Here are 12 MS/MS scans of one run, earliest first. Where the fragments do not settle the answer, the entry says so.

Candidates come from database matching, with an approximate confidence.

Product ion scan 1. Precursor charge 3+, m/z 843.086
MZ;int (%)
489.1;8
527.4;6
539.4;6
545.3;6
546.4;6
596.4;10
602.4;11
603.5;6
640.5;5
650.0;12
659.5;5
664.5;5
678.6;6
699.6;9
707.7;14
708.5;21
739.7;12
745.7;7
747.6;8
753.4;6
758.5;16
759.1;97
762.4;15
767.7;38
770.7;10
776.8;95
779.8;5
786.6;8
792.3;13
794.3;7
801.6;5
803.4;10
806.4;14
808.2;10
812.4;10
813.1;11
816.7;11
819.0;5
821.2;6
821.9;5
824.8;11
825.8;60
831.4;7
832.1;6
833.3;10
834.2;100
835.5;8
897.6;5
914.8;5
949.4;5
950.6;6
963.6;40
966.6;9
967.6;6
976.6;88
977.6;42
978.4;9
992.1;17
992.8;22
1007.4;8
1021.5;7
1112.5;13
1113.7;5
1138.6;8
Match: GPVGPHGPP(+15.99)GKDGTSGHP(+15.99)GPIGPP(+15.99)GPR 0.30
Assignments: 539.4 (y(5)); 545.3 (b(6)); 596.4 (y(6)); 602.4 (b(7)); 603.5 (b(7) isotope); 708.5 (y(15)++); 759.1 (y(24)+++); 776.8 (b(17)++); 794.3 (b(9)-H2O); 806.4 (y(8)); 812.4 (b(9)); 963.6 (y(20)++); 966.6 (b(21)++); 976.6 (y(10)); 977.6 (y(10) isotope); 992.1 (y(21)++); 1112.5 (b(12))

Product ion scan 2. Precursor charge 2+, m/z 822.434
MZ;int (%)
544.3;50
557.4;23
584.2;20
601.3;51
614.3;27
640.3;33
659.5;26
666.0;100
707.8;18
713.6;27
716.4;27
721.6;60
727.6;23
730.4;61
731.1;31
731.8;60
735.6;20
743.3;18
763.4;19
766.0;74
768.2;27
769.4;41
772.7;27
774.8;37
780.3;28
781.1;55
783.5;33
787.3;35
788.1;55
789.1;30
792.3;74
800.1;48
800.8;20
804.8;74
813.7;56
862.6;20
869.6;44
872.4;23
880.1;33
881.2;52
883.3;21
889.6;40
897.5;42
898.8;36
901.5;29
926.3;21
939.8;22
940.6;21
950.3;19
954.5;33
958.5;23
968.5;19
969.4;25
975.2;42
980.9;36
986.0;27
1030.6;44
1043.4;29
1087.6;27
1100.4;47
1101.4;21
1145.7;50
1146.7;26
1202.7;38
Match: IAEK(+57.02)DEEIDQLKR 0.35 / IAEKD(+57.02)EEIDQLKR 0.25 / IAEKDE(+57.02)EIDQLKR 0.10
These differ only in where the modification sits.
Assignments under the best match: 544.3 (y(4)); 614.3 (b(5)); 659.5 (y(5)); 666.0 (y(10)++); 730.4 (y(11)++); 743.3 (b(6)); 766.0 (y(12)++); 772.7 (y(6)); 813.7 (precursor-H2O++); 872.4 (b(7)); 901.5 (y(7)); 968.5 (b(8)-NH3); 1030.6 (y(8)); 1100.4 (b(9)); 1101.4 (b(9) isotope); 1145.7 (y(9)); 1146.7 (y(9) isotope)

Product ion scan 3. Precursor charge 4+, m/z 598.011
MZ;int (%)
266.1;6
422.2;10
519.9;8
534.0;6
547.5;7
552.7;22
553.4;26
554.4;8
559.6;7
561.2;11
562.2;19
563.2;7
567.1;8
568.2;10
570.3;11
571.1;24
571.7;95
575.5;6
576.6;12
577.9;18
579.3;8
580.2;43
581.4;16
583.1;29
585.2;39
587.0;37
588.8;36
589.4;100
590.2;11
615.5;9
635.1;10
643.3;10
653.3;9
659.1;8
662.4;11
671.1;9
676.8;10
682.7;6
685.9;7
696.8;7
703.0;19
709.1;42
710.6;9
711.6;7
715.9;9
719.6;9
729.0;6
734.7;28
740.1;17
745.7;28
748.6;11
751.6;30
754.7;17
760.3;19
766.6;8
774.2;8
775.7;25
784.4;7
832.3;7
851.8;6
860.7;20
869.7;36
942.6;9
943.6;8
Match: no confident match

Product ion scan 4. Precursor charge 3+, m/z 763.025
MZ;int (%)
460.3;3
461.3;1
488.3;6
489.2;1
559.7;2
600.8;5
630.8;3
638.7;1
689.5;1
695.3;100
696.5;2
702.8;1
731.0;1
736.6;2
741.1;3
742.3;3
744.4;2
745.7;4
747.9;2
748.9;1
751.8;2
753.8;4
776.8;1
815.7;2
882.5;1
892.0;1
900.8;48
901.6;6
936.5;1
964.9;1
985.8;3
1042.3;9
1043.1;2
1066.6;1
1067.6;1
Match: unassigned

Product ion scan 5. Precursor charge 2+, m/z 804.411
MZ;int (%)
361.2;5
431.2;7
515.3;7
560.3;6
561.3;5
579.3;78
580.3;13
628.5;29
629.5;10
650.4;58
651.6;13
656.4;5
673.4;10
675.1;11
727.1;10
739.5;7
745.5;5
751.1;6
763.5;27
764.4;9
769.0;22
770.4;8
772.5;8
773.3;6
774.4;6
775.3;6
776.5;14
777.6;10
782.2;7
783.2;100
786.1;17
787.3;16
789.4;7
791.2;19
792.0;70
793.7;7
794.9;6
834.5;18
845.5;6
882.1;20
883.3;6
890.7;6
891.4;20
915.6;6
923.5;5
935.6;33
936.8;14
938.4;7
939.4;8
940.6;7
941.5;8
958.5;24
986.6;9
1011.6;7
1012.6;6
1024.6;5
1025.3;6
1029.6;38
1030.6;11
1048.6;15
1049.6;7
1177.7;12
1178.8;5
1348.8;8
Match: unidentified

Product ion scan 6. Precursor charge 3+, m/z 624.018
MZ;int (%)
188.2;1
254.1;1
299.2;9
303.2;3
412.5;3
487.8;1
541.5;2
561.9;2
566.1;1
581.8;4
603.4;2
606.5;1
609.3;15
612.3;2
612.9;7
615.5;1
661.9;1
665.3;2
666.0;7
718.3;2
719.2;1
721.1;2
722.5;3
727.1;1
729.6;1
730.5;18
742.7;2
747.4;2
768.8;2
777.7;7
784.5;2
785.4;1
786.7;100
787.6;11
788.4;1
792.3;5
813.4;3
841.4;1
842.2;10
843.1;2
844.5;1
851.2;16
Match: (+57.02)-IQLELNQVKSEIDRK 0.70
Assignments: 299.2 (b(2)); 303.2 (y(2)); 412.5 (b(3)); 609.3 (y(10)++); 747.4 (y(6)); 777.7 (y(13)-H2O++); 786.7 (y(13)++)

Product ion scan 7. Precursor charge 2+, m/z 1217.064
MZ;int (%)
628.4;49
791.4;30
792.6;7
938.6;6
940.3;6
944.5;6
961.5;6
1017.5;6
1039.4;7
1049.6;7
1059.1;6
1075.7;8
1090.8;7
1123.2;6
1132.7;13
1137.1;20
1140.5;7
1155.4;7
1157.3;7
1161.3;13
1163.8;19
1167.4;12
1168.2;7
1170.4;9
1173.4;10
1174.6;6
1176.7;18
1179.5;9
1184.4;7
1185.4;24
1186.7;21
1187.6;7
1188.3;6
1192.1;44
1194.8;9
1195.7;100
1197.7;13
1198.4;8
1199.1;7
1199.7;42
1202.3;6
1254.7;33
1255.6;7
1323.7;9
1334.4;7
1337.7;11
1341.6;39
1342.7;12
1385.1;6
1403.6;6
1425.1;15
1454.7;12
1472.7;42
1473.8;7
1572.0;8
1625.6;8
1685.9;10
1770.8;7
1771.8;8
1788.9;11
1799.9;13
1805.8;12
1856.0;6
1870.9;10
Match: (+43.01)-KDLYANNVMSGGTTM(+15.99)YPGIADR 0.50 / K(+43.01)DLYANNVMSGGTTM(+15.99)YPGIADR 0.35
These differ only in where the modification sits.
Assignments under the best match: 628.4 (y(6)); 791.4 (y(7)); 792.6 (y(7) isotope); 938.6 (y(8)); 944.5 (b(8)-NH3); 961.5 (b(8)); 1017.5 (y(19)++); 1039.4 (y(9)); 1075.7 (b(9)-NH3); 1140.5 (y(10)); 1179.5 (b(10)); 1197.7 (y(11)); 1254.7 (y(12)); 1255.6 (y(12) isotope); 1323.7 (y(13)-H2O); 1341.6 (y(13)); 1342.7 (y(13) isotope); 1454.7 (y(14)-H2O); 1472.7 (y(14)); 1473.8 (y(14) isotope); 1685.9 (y(16)); 1799.9 (y(17)); 1805.8 (b(16)); 1870.9 (y(18))

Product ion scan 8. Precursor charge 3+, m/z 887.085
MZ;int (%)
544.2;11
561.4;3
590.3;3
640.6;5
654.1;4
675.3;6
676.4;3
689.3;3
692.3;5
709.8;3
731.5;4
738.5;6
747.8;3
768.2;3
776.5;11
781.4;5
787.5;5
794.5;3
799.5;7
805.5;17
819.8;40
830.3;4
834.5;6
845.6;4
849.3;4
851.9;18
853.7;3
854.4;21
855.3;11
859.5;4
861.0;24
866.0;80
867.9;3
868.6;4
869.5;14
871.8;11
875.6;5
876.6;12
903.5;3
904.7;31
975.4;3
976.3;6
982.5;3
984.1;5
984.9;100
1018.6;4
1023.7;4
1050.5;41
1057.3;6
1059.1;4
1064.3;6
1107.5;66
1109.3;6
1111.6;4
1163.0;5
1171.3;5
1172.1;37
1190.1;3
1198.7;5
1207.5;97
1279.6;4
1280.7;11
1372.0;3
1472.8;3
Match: VFAENMC(+57.02)GLSEDATM(+57.02)TKESAVIAK 0.30 / VFAENMC(+57.02)GLSED(+57.02)ATMTKESAVIAK 0.10 / VFAENMC(+57.02)GLSEDATMTK(+57.02)ESAVIAK 0.10 / VFAENMC(+57.02)GLSE(+57.02)DATMTKESAVIAK 0.10
These differ only in where the modification sits.
Assignments under the best match: 544.2 (b(5)-NH3); 561.4 (b(5)); 654.1 (y(12)++); 675.3 (b(6)-NH3); 676.4 (b(6)-NH3 isotope); 692.3 (b(6)); 805.5 (y(22)+++); 819.8 (y(15)++); 845.6 (y(8)); 854.4 (y(23)+++); 904.7 (y(17)++); 984.9 (y(18)++); 1050.5 (y(19)++); 1107.5 (y(20)++); 1207.5 (y(22)++); 1280.7 (y(23)++)

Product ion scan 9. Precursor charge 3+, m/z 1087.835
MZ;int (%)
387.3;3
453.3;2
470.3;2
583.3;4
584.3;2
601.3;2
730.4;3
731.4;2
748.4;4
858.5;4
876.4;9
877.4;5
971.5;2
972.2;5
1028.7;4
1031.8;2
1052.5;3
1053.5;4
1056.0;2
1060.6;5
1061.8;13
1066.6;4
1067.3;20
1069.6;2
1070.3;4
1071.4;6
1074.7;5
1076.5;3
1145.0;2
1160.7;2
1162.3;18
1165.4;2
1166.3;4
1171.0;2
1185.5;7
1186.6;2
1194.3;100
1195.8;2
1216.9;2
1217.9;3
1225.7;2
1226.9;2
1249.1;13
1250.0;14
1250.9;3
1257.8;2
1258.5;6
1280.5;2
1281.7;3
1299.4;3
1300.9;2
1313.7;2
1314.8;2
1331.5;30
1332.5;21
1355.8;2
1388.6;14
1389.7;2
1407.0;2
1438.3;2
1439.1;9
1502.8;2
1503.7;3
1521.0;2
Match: C(+57.02)PETLFQPSFIGM(+15.99)ESAGIHETTYNSIM(+57.02)K 0.15 / C(+57.02)PETLFQPSFIGM(+15.99)ESAGIH(+57.02)ETTYNSIMK 0.10 / C(+57.02)PETLFQPSFIGM(+15.99)ESAGIHE(+57.02)TTYNSIMK 0.05
These differ only in where the modification sits.
Assignments under the best match: 387.3 (b(3)); 470.3 (b(4)-H2O); 583.3 (b(5)-H2O); 601.3 (b(5)); 730.4 (b(6)-H2O); 748.4 (b(6)); 858.5 (b(7)-H2O); 876.4 (b(7)); 877.4 (b(7) isotope); 971.5 (y(17)++); 1060.6 (b(9)); 1225.7 (b(22)++); 1249.1 (y(22)-H2O++ or y(22)-NH3++); 1257.8 (y(22)++); 1331.5 (y(23)++); 1503.7 (y(13)-H2O)

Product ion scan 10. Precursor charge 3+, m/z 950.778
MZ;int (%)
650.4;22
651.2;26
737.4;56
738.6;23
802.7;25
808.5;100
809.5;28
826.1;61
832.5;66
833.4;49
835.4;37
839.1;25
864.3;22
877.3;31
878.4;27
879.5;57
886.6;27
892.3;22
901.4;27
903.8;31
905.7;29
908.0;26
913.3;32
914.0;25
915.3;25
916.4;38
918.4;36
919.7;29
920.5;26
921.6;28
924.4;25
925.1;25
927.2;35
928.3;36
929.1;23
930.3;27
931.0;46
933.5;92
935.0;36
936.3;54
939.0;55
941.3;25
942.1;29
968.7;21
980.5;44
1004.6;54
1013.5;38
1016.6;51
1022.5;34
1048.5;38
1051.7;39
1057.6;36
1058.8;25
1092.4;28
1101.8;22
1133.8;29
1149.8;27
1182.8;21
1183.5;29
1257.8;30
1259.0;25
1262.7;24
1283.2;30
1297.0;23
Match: EK(+57.02)LC(+57.02)YVALDFENEMATAASSSSLEK 0.15 / (+57.02)-EKLC(+57.02)YVALDFENEMATAASSSSLEK 0.10 / E(+57.02)KLC(+57.02)YVALDFENEMATAASSSSLEK 0.10
These differ only in where the modification sits.
Assignments under the best match: 650.4 (y(6)); 737.4 (y(7)); 738.6 (y(7) isotope); 808.5 (y(8)); 809.5 (y(8) isotope); 832.5 (b(6)-H2O); 879.5 (y(9)); 921.6 (b(7)); 936.3 (b(15)++); 980.5 (y(10)); 1016.6 (b(8)-H2O); 1057.6 (b(18)++); 1182.8 (y(12))

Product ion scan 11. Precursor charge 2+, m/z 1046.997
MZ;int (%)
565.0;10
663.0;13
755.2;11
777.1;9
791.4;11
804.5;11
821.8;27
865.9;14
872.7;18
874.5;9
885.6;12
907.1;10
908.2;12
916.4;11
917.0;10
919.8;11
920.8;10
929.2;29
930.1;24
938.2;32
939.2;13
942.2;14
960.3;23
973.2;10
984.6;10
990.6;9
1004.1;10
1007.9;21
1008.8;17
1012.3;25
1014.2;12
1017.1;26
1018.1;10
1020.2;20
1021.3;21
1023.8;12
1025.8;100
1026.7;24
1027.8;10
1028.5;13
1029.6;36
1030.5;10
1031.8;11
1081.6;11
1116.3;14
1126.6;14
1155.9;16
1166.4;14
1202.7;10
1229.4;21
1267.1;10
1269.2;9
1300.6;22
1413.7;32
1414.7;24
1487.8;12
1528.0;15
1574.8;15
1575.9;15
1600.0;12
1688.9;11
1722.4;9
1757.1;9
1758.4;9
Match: (+43.01)-YKAISEELDHALNDMTSI 0.50 / YK(+43.01)AISEELDHALNDMTSI 0.40
These differ only in where the modification sits.
Assignments under the best match: 938.2 (b(16)++); 1229.4 (y(11) or b(10)); 1300.6 (b(11)); 1413.7 (b(12)); 1414.7 (b(12) isotope); 1487.8 (y(13)); 1574.8 (y(14)); 1575.9 (y(14) isotope)

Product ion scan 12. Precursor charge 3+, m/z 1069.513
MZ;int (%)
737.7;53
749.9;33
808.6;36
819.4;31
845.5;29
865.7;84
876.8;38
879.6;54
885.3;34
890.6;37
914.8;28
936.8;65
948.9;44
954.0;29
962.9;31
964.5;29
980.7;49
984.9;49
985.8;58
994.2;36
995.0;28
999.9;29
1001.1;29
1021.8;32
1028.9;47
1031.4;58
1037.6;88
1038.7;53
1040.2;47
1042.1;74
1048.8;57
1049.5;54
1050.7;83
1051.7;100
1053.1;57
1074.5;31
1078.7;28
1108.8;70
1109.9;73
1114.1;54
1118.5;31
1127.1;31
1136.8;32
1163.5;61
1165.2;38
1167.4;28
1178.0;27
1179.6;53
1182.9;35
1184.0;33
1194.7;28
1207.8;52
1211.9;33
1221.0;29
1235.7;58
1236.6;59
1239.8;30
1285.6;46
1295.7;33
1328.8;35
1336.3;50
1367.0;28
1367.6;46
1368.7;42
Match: DIK(+57.02)EKLC(+57.02)YVALDFENEMATAASSSSLEK 0.10 / DIKEK(+57.02)LC(+57.02)YVALDFENEMATAASSSSLEK 0.10 / D(+57.02)IKEKLC(+57.02)YVALDFENEMATAASSSSLEK 0.05 / (+57.02)-DIKEKLC(+57.02)YVALDFENEMATAASSSSLEK 0.05
These differ only in where the modification sits.
Assignments under the best match: 737.7 (y(7)); 808.6 (y(8)); 879.6 (y(9)); 948.9 (b(15)++); 980.7 (y(10)); 1050.7 (y(20)++); 1051.7 (y(11)); 1078.7 (b(17)++); 1182.9 (y(12)); 1235.7 (b(21)++)

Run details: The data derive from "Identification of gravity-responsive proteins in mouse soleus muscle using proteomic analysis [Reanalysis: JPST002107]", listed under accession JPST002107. Taxon: Mus musculus. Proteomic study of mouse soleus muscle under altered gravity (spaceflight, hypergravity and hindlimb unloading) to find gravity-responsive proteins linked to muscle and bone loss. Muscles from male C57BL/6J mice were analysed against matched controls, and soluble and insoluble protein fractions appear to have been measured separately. The digest was prepared with trypsin. For these measurements the instrument was LTQ Orbitrap Elite. Expect fragment mass errors of up to 0.5 m/z.